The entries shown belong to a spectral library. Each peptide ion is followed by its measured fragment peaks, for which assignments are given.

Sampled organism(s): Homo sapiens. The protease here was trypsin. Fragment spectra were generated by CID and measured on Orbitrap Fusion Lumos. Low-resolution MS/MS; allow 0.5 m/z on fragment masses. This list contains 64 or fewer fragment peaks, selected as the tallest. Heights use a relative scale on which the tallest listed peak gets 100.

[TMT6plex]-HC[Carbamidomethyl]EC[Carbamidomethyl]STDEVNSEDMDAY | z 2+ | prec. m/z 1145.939
544.04(2)
578.05(2)
624.99(4)
656.32(2) "b3+"
657.32(2)
674.10(3)
675.08(3)
692.30(3)
731.82(9)
746.22(4)
747.27(2)
763.29(2)
766.22(5)
775.27(2)
816.30(4) "b4+"
830.55(6)
831.32(2)
839.72(11) "b12++"
846.46(2)
888.45(6)
890.07(2)
897.21(49) "b13++"
897.98(6)
898.79(3)
903.44(4) "b5+"
926.38(2) "y8-H2O+"
927.37(3) "y8-NH3+"
944.37(4) "y8+"
945.30(5)
948.91(4)
954.12(6)
962.72(18) "b14++"
1002.58(5)
1004.40(3) "b6+"
1005.41(4)
1011.64(24)
1019.81(10) "b15++"
1020.44(100)
1021.54(2)
1025.36(2) "y9-H2O+"
1043.20(2)
1047.09(18)
1047.86(3)
1055.95(79)
1057.09(2)
1103.65(3)
1119.47(14) "b7+"
1120.42(18)
1123.44(3)
1128.64(6)
1129.51(7)
1248.50(11) "b8+"
1249.53(13)
1250.35(3)
1347.62(22) "b9+"
1348.58(26)
1349.57(4)
1461.63(13) "b10+"
1462.65(10) "b10+ iso1"
1463.79(2)
1531.53(3)
1677.55(5) "b12+"
1678.77(5)
1793.82(2)
Match probability: 99%

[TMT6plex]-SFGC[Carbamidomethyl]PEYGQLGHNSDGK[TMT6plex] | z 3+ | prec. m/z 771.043
376.20(16) "y1+"
433.28(53) "y2+"
444.05(17)
472.34(45) "y7++"
535.88(18) "b7++"
548.42(27) "y3+"
567.50(16)
572.42(16)
575.52(18)
619.09(24)
621.79(19) "y10++"
627.23(18)
635.36(46) "y4+"
640.43(21)
653.17(18)
658.26(25)
681.31(48) "b4+"
682.28(16) "b4+ iso1"
696.89(17)
700.19(18)
702.79(23) "y11++"
704.60(81)
705.39(19)
707.13(19)
713.91(30)
722.53(19)
723.45(18)
726.38(15)
727.39(30)
730.46(17)
731.75(33)
735.37(100)
736.04(25)
739.46(51)
740.41(22)
746.53(27)
749.48(75) "y5+"
750.26(60)
753.41(98)
754.49(81)
756.44(64)
757.46(34)
759.46(56)
760.36(29)
762.38(55)
765.18(32) "p-H2O+++"
816.17(17) "y13++"
838.64(48) "b13++"
839.51(41)
870.12(20)
884.50(21)
907.41(35) "b6+"
940.23(83) "b15++"
941.05(17)
943.66(38) "y7+"
944.53(20) "y7+ iso1"
1033.19(16)
1070.50(18) "b7+"
1368.59(17) "b10+"
1369.70(26)
1383.60(29)
1384.56(28)
1385.67(22)
1387.56(36)
Match probability: 99%